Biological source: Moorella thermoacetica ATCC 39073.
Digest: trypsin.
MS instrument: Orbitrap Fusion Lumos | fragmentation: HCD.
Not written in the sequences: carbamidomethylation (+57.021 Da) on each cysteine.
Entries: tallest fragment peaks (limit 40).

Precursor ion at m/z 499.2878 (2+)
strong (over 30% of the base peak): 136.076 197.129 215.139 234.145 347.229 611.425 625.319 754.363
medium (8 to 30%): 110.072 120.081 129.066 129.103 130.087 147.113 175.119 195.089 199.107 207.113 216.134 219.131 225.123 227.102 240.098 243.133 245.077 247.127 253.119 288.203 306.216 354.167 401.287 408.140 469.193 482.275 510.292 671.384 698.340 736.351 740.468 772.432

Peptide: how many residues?
Residues: 8.

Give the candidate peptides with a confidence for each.
EQEPLILR
Assignment confidence: confident, 99%

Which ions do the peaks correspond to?
y1 = 175.119 | y2 = 288.203 | y3 = 401.287 | y5 = 611.425 | y5^2 = 306.216 | y6 = 740.468 | b2-H2O = 240.098
Probably co-isolated: ELEDYISK (2+, m/z 498.75): y1 = 147.113 | y2 = 234.145 | b2 = 243.133 | y3 = 347.229 | y4 = 510.292 | y5 = 625.319 | y6 = 754.363